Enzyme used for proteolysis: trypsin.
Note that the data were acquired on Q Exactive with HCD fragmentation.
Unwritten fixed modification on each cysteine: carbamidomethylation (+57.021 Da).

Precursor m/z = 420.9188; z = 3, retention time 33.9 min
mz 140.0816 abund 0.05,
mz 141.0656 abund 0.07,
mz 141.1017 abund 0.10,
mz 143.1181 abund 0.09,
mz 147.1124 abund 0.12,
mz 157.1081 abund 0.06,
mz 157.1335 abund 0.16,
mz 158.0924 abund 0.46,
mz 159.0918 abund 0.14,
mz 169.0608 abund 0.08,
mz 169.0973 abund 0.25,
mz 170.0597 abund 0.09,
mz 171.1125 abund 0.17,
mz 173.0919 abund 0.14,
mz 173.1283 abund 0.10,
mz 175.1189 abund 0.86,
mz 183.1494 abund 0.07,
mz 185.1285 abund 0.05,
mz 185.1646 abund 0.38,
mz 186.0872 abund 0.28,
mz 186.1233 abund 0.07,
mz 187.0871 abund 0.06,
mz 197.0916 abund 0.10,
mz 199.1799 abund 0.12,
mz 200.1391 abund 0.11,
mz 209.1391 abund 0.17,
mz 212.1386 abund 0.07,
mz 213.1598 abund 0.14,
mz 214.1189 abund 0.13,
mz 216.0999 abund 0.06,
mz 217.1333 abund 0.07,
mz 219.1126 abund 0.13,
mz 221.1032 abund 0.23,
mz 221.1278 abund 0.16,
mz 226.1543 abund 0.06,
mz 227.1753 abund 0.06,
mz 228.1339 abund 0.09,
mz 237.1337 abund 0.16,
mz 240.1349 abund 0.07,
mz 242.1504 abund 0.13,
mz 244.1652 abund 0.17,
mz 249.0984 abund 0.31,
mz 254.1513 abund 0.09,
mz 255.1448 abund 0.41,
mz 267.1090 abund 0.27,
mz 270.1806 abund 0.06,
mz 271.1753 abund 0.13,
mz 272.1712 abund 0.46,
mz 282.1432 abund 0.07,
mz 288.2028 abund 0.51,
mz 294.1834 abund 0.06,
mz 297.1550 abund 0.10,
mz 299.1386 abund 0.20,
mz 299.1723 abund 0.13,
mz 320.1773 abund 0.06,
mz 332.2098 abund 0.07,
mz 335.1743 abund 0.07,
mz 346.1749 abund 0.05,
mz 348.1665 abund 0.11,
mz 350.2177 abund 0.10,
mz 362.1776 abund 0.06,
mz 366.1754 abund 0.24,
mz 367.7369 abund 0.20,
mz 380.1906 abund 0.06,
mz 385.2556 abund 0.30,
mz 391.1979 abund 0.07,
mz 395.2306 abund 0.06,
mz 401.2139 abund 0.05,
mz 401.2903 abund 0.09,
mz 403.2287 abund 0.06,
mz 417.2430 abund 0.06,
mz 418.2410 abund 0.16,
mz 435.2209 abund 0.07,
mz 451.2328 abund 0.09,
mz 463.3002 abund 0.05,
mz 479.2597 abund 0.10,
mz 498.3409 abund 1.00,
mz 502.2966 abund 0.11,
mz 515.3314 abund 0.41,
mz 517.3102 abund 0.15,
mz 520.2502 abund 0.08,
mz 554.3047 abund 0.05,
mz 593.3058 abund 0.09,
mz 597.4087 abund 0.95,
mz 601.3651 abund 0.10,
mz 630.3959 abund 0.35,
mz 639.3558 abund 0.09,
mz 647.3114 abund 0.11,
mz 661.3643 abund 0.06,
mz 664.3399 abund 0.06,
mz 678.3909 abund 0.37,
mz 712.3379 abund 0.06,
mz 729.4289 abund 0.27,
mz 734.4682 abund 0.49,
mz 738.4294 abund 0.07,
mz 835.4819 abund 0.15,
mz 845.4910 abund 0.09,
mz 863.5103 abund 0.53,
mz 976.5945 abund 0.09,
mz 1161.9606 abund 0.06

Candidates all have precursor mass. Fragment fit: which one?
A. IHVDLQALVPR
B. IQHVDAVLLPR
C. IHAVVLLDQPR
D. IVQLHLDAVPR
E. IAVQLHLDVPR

B fits best. The counts of b and y ions that match are 4 for A, 9 for B, 2 for C, 4 for D and 4 for E.

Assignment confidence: 99%
Peak assignments: y1-H2O at 157.1081, y1-NH3 at 158.0924, y1 at 175.1189, b2 at 242.1504, y2-NH3 at 255.1448, y2 at 272.1712, b5^2 at 297.1550, b3-NH3 at 362.1776, y3 at 385.2556, y4 at 498.3409, b5 at 593.3058, y5 at 597.4087, b6-NH3 at 647.3114, b6 at 664.3399